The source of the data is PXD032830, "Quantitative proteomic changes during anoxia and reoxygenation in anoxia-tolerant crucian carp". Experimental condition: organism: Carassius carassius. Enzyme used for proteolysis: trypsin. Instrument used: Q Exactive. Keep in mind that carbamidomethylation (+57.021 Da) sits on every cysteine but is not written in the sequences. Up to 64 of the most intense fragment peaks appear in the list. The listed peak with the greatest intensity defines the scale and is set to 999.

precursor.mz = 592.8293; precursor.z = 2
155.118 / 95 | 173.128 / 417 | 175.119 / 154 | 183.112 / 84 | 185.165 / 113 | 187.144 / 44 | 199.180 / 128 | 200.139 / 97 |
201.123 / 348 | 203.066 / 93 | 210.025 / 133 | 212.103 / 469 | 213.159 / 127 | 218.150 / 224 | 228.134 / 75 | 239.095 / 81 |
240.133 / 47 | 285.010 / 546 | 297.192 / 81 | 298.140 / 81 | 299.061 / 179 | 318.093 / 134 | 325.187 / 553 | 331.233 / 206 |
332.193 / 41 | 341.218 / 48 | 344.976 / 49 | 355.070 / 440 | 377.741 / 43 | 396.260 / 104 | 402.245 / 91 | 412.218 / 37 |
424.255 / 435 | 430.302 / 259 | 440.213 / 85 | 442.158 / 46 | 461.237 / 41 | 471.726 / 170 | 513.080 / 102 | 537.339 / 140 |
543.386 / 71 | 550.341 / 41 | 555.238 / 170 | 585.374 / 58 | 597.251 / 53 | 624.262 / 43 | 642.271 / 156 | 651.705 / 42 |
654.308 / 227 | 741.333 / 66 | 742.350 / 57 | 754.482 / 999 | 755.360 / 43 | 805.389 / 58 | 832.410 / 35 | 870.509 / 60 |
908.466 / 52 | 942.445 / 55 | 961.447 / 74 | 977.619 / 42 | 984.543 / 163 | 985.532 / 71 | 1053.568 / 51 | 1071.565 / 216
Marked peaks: [(218.150, "y2"), (331.233, "y3"), (430.302, "y4"), (543.386, "y5"), (754.482, "y7"), (377.741, "y7^2+"), (984.543, "y9"), (1071.565, "y10"), (201.123, "b2"), (642.271, "b6"), (755.360, "b7"), (200.139, "y2-18"), (183.112, "b2-18"), (298.140, "b3-18"), (624.262, "b6-18"), (173.128, "a2"), (318.093, "internal-SDD"), (325.187, "internal-PNI"), (424.255, "internal-PNIV"), (440.213, "internal-DPNI"), (442.158, "internal-DDPN"), (537.339, "internal-PNIVI")]
Best match: LSDDPNIVIAK (99%)
Calculated mass: 1183.6449 Da | Precursor mass error: -0.7 ppm | Explained intensity: 51% | Cleavages seen: 7 of 10 | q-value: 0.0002 | Order not fixed by the main ion series: P5-N6, A10-K11